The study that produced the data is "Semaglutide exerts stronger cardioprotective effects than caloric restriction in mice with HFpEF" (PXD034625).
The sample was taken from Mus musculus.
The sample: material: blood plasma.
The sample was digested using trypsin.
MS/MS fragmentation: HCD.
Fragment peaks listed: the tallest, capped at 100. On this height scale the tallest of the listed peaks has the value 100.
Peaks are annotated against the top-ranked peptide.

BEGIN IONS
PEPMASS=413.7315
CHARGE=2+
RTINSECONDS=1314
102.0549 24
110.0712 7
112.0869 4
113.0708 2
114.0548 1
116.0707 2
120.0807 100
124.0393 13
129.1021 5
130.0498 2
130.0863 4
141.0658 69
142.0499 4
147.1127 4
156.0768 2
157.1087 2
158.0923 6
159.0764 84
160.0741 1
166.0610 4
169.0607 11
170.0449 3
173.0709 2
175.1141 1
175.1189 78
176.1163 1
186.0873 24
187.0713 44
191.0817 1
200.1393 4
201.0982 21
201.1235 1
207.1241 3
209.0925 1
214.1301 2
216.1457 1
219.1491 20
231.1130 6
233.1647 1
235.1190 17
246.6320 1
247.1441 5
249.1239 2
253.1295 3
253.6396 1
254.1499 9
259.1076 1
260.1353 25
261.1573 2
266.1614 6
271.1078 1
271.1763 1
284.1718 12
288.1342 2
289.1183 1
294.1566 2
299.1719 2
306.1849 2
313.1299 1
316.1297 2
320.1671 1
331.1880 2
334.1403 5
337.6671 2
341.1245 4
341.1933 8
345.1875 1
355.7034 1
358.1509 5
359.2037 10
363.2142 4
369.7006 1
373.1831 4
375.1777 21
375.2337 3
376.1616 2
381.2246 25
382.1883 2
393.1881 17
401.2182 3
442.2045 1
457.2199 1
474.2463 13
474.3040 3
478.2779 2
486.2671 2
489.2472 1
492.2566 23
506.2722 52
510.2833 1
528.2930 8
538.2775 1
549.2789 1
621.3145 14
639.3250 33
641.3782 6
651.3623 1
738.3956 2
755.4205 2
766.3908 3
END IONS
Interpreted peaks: 110.0712 = immonium H, 120.0807 = immonium F, 129.1021 = y1-H2O, 130.0863 = y1-NH3, 147.1127 = y1, 158.0923 = a2, 169.0607 = b2-NH3, 186.0873 = b2, 266.1614 = y2-H2O, 271.1763 = a3, 284.1718 = y2, 299.1719 = b3, 363.2142 = y3-H2O, 369.7006 = y6-NH3²⁺, 381.2246 = y3, 382.1883 = internal-FPH, 510.2833 = y4-H2O, 528.2930 = y4, 641.3782 = y5, 738.3956 = y6-NH3, 755.4205 = y6
Best hit: ANLFPHK
Posterior probability: 95%
Other candidates: n/a
Modified residues: none
Formula: C39H59N11O9
Theoretical neutral mass: 825.4497 Da
Precursor mass error: -1.5 ppm
Matched intensity: 24%
Bonds covered: 6 of 6
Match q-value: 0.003
Measured neutral mass: 825.448 Da